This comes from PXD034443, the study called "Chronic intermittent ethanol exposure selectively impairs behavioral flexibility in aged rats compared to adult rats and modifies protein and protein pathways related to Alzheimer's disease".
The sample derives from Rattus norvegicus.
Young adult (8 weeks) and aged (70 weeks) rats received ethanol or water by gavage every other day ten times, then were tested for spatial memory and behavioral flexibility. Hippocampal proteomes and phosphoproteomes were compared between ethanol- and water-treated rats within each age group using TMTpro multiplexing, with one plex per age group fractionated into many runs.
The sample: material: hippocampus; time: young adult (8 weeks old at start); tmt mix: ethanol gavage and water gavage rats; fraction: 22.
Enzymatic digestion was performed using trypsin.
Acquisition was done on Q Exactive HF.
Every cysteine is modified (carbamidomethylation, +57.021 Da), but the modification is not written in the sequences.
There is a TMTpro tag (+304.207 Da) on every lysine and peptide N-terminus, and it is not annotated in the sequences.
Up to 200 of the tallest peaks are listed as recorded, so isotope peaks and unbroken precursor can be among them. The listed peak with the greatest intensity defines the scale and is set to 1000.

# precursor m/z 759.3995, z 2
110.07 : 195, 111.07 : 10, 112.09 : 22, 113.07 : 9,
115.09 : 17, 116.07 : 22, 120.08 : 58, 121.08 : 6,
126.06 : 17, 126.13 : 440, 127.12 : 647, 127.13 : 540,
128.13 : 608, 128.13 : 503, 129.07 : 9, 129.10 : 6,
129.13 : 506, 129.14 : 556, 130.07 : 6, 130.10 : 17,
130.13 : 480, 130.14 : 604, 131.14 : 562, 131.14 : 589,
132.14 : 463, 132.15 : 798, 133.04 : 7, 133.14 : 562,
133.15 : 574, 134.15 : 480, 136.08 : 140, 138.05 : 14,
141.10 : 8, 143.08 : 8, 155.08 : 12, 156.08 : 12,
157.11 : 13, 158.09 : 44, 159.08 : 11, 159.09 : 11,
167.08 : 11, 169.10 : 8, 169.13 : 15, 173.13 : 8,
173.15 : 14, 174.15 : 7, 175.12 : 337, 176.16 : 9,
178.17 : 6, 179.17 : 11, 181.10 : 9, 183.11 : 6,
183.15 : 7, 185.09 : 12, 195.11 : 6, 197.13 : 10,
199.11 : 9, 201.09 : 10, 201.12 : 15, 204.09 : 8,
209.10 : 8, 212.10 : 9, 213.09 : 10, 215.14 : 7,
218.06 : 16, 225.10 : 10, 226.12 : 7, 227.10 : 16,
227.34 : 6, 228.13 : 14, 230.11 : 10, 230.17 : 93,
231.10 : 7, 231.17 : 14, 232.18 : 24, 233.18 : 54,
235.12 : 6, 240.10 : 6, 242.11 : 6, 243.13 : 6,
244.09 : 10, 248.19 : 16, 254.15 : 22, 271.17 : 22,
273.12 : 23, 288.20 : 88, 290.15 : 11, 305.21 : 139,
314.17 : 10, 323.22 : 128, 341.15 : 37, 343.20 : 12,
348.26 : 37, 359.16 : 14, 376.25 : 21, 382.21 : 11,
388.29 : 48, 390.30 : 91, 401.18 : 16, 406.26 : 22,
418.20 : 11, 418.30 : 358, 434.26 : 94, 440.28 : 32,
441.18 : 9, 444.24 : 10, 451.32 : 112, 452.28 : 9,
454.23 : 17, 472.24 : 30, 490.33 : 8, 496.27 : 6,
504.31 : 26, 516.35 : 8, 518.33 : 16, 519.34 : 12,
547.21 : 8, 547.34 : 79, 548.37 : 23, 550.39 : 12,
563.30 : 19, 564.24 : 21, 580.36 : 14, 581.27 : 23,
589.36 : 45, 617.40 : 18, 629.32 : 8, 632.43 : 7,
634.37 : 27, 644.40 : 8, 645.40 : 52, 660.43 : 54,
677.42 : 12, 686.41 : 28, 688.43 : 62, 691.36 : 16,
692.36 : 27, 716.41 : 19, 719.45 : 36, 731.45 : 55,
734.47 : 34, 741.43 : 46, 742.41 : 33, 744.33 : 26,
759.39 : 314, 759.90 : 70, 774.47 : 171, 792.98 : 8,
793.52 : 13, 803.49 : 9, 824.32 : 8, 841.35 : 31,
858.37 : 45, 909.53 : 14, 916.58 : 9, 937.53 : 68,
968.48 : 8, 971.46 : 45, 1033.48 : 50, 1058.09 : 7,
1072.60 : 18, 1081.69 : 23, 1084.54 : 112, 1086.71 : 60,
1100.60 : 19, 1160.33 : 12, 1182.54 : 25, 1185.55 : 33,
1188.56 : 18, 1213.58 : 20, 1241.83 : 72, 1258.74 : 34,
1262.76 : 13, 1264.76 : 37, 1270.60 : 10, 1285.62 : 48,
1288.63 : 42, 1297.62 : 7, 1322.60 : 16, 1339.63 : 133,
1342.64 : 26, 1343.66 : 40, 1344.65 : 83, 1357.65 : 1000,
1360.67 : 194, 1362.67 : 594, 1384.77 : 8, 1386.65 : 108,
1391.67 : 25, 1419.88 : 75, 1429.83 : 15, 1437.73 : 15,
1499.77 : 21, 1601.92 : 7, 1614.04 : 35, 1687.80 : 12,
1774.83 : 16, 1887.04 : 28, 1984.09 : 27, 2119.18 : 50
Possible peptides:
1) ELINYYQDR, 99%
Mods: only the fixed ones | Formula: C62[13C]7H105N15[15N]2O21 | Calculated monoisotopic mass: 1516.7846 Da | Precursor error: -0.1 ppm | Explained intensity: 63% | Backbone bonds with an ion: 8 of 8 | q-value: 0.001 | From protein: Clathrin heavy chain 1 (Cltc, P11442) | Measured neutral mass: 1516.784 Da | Termini: one end was not made by the enzyme
Annotated peaks: 175.12 is y1, 290.15 is y2, 418.20 is y3, 581.27 is y4, 744.33 is y5, 858.37 is y6, 971.46 is y7, 1084.54 is y8, 434.26 is b1, 547.34 is b2, 660.43 is b3, 774.47 is b4, 937.53 is b5, 1100.60 is b6, 157.11 is y1-H2O, 158.09 is y1-NH3, 273.12 is y2-NH3, 401.18 is y3-NH3, 564.24 is y4-NH3, 841.35 is y6-NH3, 406.26 is a1, 519.34 is a2, 632.43 is a3, 909.53 is a5, 1072.60 is a6, 441.18 is NYY internal, 112.09 is Imm-R-NH3, 136.08 is Imm-Y, 305.21 is cleaved tag, 126.13 is reporter ion, 127.12 is reporter ion, 127.13 is reporter ion, 128.13 is reporter ion, 128.13 is reporter ion, 129.13 is reporter ion, 129.14 is reporter ion, 130.13 is reporter ion, 130.14 is reporter ion, 131.14 is reporter ion, 131.14 is reporter ion, 132.14 is reporter ion, 132.15 is reporter ion, 133.14 is reporter ion, 133.15 is reporter ion, 134.15 is reporter ion